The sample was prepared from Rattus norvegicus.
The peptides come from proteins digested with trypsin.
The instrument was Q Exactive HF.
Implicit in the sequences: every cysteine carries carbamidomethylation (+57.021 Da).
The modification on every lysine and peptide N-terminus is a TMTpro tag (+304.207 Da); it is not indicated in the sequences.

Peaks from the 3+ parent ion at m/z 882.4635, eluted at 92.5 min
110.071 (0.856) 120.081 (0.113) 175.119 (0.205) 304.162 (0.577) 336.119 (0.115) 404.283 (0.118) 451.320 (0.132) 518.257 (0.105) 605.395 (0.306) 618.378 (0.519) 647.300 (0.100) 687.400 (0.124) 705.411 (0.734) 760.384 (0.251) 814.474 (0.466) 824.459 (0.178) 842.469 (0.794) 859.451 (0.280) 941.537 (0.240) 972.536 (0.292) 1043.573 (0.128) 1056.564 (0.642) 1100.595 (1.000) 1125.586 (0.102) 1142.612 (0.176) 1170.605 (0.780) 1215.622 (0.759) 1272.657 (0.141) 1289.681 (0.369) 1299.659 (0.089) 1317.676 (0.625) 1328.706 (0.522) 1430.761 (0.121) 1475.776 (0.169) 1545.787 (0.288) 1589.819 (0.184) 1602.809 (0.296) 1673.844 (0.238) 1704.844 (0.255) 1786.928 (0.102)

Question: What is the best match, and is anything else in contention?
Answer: VVN(+0.98)SHVDNFLDGALVLEVDER (high, 98%)

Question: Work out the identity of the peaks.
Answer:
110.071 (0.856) [immonium H] 120.081 (0.113) [immonium F] 175.119 (0.205) [y1+] 304.162 (0.577) [y2+] 336.119 (0.115) [unassigned] 404.283 (0.118) [b1+] 451.320 (0.132) [unassigned] 518.257 (0.105) [y4+] 605.395 (0.306) [unassigned] 618.378 (0.519) [b3+] 647.300 (0.100) [y5+] 687.400 (0.124) [b4-H2O+] 705.411 (0.734) [b4+] 760.384 (0.251) [y6+] 814.474 (0.466) [a5+] 824.459 (0.178) [b5-H2O+] 842.469 (0.794) [b5+] 859.451 (0.280) [y7+] 941.537 (0.240) [b6+] 972.536 (0.292) [y8+] 1043.573 (0.128) [y9+] 1056.564 (0.642) [b7+] 1100.595 (1.000) [y10+] 1125.586 (0.102) [unassigned] 1142.612 (0.176) [a8+] 1170.605 (0.780) [b8+] 1215.622 (0.759) [y11+] 1272.657 (0.141) [unassigned] 1289.681 (0.369) [a9+] 1299.659 (0.089) [b9-H2O+] 1317.676 (0.625) [b9+] 1328.706 (0.522) [y12+] 1430.761 (0.121) [b10+] 1475.776 (0.169) [y13+] 1545.787 (0.288) [b11+] 1589.819 (0.184) [y14+] 1602.809 (0.296) [b12+] 1673.844 (0.238) [b13+] 1704.844 (0.255) [y15+] 1786.928 (0.102) [b14+]

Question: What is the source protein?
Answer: Sodium/calcium exchanger 1 (Slc8a1, Q01728), residues 292 to 312.

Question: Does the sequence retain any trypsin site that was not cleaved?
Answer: None.

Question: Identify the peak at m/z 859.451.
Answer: The peak at m/z 859.451 comes from y7+, that is, the last 7 residues (VLEVDER), charge 1+.

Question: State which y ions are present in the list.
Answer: y1, y2, y4, y5, y6, y7, y8, y9, y10, y11, y12, y13, y14 and y15.